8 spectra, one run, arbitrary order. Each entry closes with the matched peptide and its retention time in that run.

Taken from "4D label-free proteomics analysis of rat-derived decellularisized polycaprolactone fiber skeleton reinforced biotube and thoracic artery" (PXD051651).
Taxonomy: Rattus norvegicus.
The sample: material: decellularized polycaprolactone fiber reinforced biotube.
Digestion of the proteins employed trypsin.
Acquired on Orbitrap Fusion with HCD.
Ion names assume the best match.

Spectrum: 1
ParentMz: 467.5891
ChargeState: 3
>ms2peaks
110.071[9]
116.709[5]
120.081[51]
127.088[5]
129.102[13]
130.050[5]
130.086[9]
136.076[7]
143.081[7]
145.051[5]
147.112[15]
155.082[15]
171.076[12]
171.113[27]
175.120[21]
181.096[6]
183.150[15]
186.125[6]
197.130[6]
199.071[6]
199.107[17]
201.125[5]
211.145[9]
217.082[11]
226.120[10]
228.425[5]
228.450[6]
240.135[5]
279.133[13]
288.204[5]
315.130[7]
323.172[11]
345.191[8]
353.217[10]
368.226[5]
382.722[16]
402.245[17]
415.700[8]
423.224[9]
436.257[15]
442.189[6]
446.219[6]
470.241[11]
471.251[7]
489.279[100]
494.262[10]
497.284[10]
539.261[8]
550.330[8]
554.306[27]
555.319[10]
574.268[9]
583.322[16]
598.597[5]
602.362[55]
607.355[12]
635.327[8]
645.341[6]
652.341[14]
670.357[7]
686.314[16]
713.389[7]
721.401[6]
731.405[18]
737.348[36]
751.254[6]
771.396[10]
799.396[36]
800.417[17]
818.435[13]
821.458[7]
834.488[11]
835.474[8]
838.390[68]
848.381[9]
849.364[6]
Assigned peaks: y1 +R = 175.120 | y2 +L = 288.204 | y3 +N = 402.245 | y4 +S = 489.279 | y5 +L = 602.362 | y6 +E = 731.405 | y7 +S = 818.435 | b2 +IP = 211.145 | b5 +PGA = 436.257 | b6 +F = 583.322 | b7 +S = 670.357 | b8 +E = 799.396 | y6-H2O = 713.389 | y7-H2O = 800.417 | y12-H2O(2+) = 635.327 | b7-H2O = 652.341 | a2 = 183.150 | internal PG-CO = 127.088 | internal PG = 155.082 | internal SE-H2O = 199.071 | internal LS = 201.125 | internal SE = 217.082 | internal PGA = 226.120 | internal PPGA = 323.172 | internal PPGAF = 470.241 | F immonium = 120.081
Call: IPPGAFSELSNLR
Assignment confidence: 0.99
Elution time: 71.3 minutes

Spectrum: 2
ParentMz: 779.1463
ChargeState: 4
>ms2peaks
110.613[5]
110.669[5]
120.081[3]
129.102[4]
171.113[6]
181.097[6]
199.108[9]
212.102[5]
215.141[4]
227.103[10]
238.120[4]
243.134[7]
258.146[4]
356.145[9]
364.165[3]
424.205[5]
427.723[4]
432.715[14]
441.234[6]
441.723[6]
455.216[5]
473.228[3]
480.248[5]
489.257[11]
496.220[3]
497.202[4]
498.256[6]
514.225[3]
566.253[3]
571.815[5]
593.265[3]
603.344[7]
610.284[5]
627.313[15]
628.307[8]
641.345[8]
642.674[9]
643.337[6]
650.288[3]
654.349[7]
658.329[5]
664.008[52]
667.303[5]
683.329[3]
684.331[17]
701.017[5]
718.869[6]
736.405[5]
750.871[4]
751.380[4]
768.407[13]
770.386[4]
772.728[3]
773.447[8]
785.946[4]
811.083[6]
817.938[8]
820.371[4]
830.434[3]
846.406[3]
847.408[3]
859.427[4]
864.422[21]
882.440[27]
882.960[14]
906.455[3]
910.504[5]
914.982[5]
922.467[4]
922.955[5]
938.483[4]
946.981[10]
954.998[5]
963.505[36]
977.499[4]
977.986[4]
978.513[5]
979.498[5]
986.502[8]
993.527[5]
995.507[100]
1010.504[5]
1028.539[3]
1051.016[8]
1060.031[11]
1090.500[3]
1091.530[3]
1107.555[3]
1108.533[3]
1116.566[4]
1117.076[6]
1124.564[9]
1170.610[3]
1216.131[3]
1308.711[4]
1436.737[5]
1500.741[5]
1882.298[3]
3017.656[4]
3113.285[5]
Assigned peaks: y5 = 603.344 | y7 +GI = 773.447 | y8 +H = 910.504 | y10 +LM(+15.99) = 1170.610 | y11(2+) +H = 654.349 | y12 +E = 1436.737 | y12(2+) = 718.869 | y13(2+) +V = 768.407 | y14(2+) +V = 817.938 | y16(2+) +EE = 946.981 | y17(3+) +P = 664.008 | y18(2+) +E = 1060.031 | y19(2+) +L = 1116.566 | b2 +NP = 212.102 | b5 +STN = 514.225 | b6 +L = 627.313 | b7 +G = 684.331 | b9 +PT = 882.440 | b10 +L = 995.507 | b11 +E = 1124.564 | y1-H2O = 129.102 | y2-NH3 = 258.146 | y4-NH3 = 473.228 | y13-CH4SO(2+) = 736.405 | y16-CH4SO(2+) = 914.982 | y16-NH3(2+) = 938.483 | y17-H2O(2+) = 986.502 | y18-H2O(2+) = 1051.016 | y19-H2O(2+) = 1107.555 | b5-H2O = 496.220 | b5-NH3 = 497.202 | b6-NH3 = 610.284 | b7-NH3 = 667.303 | b9-H2O = 864.422 | b10-H2O = 977.499 | internal LG = 171.113 | internal PT-H2O = 181.097 | internal PT = 199.108 | internal TL = 215.141 | internal EP = 227.103 | internal LE = 243.134 | internal EPE = 356.145 | internal PTLE = 441.234 | internal PEEV = 455.216 | internal PEEVVE = 683.329 | y19(2+) M+1 = 1117.076
Call: NPSTNLGPTLEPEEVVEHLM(+15.99)HGILTNQK
Assignment confidence: 0.98
Elution time: 83.2 minutes

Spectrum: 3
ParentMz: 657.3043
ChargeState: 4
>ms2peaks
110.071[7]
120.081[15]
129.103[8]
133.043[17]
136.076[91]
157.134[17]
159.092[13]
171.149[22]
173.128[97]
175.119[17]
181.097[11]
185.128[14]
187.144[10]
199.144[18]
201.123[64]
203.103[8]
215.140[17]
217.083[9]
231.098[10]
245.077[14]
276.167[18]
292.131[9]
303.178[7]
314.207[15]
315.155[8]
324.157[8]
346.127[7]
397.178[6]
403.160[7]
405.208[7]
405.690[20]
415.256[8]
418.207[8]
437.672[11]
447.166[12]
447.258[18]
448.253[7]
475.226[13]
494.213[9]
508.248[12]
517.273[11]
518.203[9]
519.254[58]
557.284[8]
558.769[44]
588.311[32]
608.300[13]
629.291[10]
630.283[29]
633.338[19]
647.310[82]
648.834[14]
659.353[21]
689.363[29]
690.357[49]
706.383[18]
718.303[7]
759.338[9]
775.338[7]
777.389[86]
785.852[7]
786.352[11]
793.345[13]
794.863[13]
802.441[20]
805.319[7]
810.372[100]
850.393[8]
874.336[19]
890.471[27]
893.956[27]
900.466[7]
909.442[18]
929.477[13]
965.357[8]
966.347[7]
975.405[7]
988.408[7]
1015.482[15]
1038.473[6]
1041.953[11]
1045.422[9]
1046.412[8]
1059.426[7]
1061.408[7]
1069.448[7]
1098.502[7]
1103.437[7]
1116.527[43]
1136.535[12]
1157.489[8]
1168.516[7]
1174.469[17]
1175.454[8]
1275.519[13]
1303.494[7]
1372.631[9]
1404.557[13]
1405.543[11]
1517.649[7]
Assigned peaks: y1 +R = 175.119 | y2 +T = 276.167 | y3 +E = 405.208 | y4 +N = 519.254 | y5 +Q = 647.310 | y5(2+) = 324.157 | y6 +Y = 810.372 | y6(2+) = 405.690 | y7 +V = 909.442 | y8 +E = 1038.473 | y18(2+) = 1041.953 | b2 +SL = 201.123 | b3 +L = 314.207 | b4 +T = 415.256 | b13 = 1372.631 | b15(2+) +TD = 794.863 | y5-NH3 = 630.283 | y5-H2O(2+) = 315.155 | y6-NH3 = 793.345 | y6-NH3(2+) = 397.178 | b15-H2O(2+) = 785.852 | a2 = 173.128 | internal LT-CO = 187.144 | internal TE-CO = 203.103 | internal LT = 215.140 | internal TD = 217.083 | internal TE = 231.098 | internal DE = 245.077 | internal YQ = 292.131 | H immonium = 110.071 | F immonium = 120.081 | Y immonium = 136.076 | b15-H2O(2+) M+1 = 786.352
Call: SLLTEADAGHTEFTDEVYQNETR
Assignment confidence: 0.99
Likely interfering peptide: LASTLVHLGEYQAAVDGAR/3 at m/z 657.68, with b2 = 185.128 | y3 = 303.178 | y4 = 418.207 | y5 = 517.273 | y6 = 588.311 | y11 = 1136.535
Elution time: 59.8 minutes

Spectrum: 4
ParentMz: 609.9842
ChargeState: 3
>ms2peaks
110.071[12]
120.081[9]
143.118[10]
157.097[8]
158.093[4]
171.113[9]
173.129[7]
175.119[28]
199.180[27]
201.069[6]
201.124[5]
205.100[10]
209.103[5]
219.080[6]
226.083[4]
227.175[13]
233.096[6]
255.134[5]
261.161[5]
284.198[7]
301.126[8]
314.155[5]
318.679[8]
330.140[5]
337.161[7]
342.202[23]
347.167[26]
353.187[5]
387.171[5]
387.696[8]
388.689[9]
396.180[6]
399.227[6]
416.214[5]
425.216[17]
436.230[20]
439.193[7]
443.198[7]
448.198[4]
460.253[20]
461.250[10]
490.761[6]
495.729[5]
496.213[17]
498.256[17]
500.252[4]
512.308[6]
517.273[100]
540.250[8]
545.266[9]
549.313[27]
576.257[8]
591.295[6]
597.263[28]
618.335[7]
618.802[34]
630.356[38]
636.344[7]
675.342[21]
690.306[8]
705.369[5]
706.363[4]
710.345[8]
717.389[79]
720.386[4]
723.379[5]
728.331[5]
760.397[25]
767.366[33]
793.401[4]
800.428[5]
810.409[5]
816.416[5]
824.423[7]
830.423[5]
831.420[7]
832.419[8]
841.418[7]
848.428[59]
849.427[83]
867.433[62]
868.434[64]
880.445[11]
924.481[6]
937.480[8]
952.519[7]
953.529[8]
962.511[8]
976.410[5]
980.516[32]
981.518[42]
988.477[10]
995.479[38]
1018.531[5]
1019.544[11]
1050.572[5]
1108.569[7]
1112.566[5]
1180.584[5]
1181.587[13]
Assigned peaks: y1 +R = 175.119 | y3 +GD = 347.167 | y4 +I = 460.253 | y5 +G = 517.273 | y6 +L = 630.356 | y7 +S = 717.389 | y8 +M = 848.428 | y10 +GI = 1018.531 | b2 +HA = 209.103 | b3 +Q = 337.161 | b4 +V = 436.230 | b5 +I = 549.313 | b6 +S = 636.344 | b6(2+) = 318.679 | b7 +S = 723.379 | b8 +S = 810.409 | b9 +G = 867.433 | b10 +I = 980.516 | b10(2+) = 490.761 | y1-NH3 = 158.093 | y3-NH3 = 330.140 | y8-H2O = 830.423 | b6-H2O = 618.335 | b7-H2O = 705.369 | b7-H2O(2+) = 353.187 | b9-H2O = 849.427 | b9-H2O(2+) = 425.216 | b10-H2O = 962.511 | b12-H2O = 1180.584 | a10 = 952.519 | internal GI-CO = 143.118 | internal GI = 171.113 | internal IS-CO = 173.129 | internal MS-H2O = 201.069 | internal IS = 201.124 | internal MS = 219.080 | internal LGI = 284.198 | H immonium = 110.071 | b9 M+1 = 868.434 | a10 M+1 = 953.529
Call: HAQVISSSGIMSLGIGDR
Assignment confidence: 0.99
Elution time: 63.8 minutes

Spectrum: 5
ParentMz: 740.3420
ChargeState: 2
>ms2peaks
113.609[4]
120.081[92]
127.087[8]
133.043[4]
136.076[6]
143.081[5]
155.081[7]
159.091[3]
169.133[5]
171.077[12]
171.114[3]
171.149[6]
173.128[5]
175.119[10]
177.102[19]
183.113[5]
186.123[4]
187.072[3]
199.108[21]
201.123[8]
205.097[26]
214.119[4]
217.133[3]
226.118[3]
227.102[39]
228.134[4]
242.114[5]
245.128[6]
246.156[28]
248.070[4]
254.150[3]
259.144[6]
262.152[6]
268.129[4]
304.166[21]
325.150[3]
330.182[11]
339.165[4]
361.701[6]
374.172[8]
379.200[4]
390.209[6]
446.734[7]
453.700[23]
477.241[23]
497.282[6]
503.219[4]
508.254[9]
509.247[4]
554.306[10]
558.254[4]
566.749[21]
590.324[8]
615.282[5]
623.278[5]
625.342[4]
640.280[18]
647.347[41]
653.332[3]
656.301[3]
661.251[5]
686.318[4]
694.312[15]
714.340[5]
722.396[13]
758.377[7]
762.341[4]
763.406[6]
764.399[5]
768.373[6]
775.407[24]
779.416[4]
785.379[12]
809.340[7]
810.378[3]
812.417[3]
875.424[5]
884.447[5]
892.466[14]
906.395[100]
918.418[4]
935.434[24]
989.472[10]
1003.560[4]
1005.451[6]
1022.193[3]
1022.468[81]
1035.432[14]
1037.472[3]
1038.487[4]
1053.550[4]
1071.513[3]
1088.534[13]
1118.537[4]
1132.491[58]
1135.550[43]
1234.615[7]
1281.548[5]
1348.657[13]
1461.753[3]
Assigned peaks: y1 +R = 175.119 | y2 +A = 246.156 | y4 +FD = 508.254 | y5 +D = 623.278 | y6 +A = 694.312 | y7 +D = 809.340 | y8 +P = 906.395 | y8(2+) = 453.700 | y9 +E = 1035.432 | y10 +P = 1132.491 | y10(2+) = 566.749 | y11(2+) +F = 640.280 | b2 +LS = 201.123 | b2-H2O = 183.113 | b3-H2O = 330.182 | b6-H2O = 653.332 | a2 = 173.128 | internal FPE = 374.172 | F immonium = 120.081
Call: LSFPEPDADFDAR
Assignment confidence: 0.99
Elution time: 66.8 minutes

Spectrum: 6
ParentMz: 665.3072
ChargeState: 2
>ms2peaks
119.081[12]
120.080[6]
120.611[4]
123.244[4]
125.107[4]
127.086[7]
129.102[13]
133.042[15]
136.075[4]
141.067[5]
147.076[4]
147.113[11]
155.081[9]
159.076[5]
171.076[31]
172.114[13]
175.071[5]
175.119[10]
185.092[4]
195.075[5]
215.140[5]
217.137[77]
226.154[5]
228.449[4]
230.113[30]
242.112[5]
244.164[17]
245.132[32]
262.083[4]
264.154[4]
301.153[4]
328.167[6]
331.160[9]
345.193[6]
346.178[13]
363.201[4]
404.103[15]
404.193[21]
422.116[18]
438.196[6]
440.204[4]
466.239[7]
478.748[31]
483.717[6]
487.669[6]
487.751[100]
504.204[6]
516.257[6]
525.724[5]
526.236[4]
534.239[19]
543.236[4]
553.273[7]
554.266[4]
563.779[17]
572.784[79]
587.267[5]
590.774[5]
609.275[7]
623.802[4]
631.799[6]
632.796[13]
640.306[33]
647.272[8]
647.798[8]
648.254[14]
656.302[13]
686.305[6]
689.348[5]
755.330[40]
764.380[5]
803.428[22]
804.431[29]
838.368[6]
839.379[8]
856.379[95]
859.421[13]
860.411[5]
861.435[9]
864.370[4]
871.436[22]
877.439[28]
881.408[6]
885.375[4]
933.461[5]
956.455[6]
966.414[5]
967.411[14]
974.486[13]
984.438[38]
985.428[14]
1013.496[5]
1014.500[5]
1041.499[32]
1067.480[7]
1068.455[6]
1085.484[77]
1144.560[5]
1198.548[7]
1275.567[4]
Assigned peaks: y1 +R = 175.119 | y4 +GSF = 466.239 | y5 +S = 553.273 | y6 +S = 640.306 | y7 +D = 755.330 | y8 +T = 856.379 | y9 +Q = 984.438 | y10 +T = 1085.484 | b2 +ML = 245.132 | b3 +T = 346.178 | b8 = 864.370 | y8-H2O = 838.368 | y9-H2O = 966.414 | y9-NH3 = 967.411 | y9-H2O(2+) = 483.717 | y10-H2O = 1067.480 | y10-NH3 = 1068.455 | y10-H2O(2+) = 534.239 | y11-H2O(2+) = 590.774 | b3-H2O = 328.167 | a2 = 217.137 | p-H2O(2+) = 656.302 | internal TQT = 331.160 | F immonium = 120.080
Call: MLTQTDSSGSFR
Assignment confidence: 0.99
Elution time: 20.2 minutes

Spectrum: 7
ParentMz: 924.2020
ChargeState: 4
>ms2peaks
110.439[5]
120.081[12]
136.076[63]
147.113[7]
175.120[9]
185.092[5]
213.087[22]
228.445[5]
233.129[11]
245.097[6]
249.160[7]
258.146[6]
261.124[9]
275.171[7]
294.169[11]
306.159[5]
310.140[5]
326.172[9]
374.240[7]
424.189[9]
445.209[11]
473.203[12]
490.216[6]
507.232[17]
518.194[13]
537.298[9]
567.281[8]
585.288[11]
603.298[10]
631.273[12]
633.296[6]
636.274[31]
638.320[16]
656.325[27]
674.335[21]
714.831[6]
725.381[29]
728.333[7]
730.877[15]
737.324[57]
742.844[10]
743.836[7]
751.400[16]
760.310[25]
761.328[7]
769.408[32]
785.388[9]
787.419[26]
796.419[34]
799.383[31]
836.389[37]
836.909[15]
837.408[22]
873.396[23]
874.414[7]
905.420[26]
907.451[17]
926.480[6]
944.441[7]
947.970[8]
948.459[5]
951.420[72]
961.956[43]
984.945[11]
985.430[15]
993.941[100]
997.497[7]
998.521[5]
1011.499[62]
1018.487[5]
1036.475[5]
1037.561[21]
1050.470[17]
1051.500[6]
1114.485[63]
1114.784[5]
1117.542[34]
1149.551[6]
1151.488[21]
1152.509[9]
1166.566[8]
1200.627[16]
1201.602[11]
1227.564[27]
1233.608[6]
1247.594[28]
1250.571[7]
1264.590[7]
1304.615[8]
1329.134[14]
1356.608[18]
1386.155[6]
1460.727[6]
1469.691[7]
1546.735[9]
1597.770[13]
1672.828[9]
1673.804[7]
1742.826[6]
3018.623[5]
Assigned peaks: y1 +K = 147.113 | y2 +Q = 275.171 | y3 +V = 374.240 | y4 +Y = 537.298 | y6 +ST = 725.381 | y7 +A = 796.419 | y9 +IQ = 1037.561 | y10 +Y = 1200.627 | y12 +PY = 1460.727 | y12(2+) = 730.877 | y14 +PD = 1672.828 | y14(2+) = 836.909 | b2 +HR = 294.169 | b5(2+) +PGY = 306.159 | b11 = 1264.590 | b13(2+) +YG = 742.844 | b14 +L = 1597.770 | b14(2+) = 799.383 | b16(2+) +PD = 905.420 | b17(2+) +L = 961.956 | b18(2+) +V = 1011.499 | b20(2+) +PD = 1117.542 | b22(2+) +PY = 1247.594 | b23(2+) +Y = 1329.134 | y2-NH3 = 258.146 | y8-NH3 = 907.451 | b19-NH3(2+) = 1051.500 | internal PDP = 310.140 | internal LPD = 326.172 | internal PYY = 424.189 | internal PDPY = 473.203 | F immonium = 120.081 | Y immonium = 136.076 | y14(2+) M+1 = 837.408
Call: HRPGYGTGYFQYGLPDLVPDPYYIQASTYVQK
Assignment confidence: 0.99
Likely interfering peptide: GTETTLALPM(+15.99)ASDLELYDVTENSMR/3 at m/z 925.11, with y1 = 175.120 | b5 = 490.216 | y4 = 507.232 | b6 = 603.298 | y5 = 636.274 | b7 = 674.335 | y6 = 737.324 | b8 = 787.419 | y7 = 836.389 | y8 = 951.420 | y9 = 1114.485 | y10 = 1227.564 | b13 = 1304.615 | y11 = 1356.608 | y12 = 1469.691 | b15 = 1546.735
Elution time: 84.2 minutes

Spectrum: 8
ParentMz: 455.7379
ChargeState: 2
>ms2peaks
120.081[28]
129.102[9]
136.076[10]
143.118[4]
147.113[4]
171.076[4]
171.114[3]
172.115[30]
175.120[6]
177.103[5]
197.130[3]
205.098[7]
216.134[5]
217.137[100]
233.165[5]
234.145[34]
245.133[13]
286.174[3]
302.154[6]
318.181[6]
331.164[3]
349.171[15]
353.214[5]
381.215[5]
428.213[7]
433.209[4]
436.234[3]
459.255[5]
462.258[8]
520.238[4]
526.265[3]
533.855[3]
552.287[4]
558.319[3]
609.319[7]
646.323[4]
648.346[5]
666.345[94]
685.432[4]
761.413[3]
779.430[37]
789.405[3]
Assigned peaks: y1 +K = 147.113 | y2 +S = 234.145 | y3 +D = 349.171 | y4 +L = 462.258 | y5 +F = 609.319 | y6 +G = 666.345 | y7 +L = 779.430 | b2 +ML = 245.133 | b3 +G = 302.154 | y1-H2O = 129.102 | y2-H2O = 216.134 | y3-H2O = 331.164 | y7-H2O = 761.413 | y7-H2O(2+) = 381.215 | a2 = 217.137 | internal LG-CO = 143.118 | internal LG = 171.114 | internal GF-CO = 177.103 | internal GF = 205.098 | internal LGF = 318.181 | internal GFLD = 433.209 | F immonium = 120.081
Call: MLGFLDSK
Assignment confidence: 0.99
Elution time: 56.7 minutes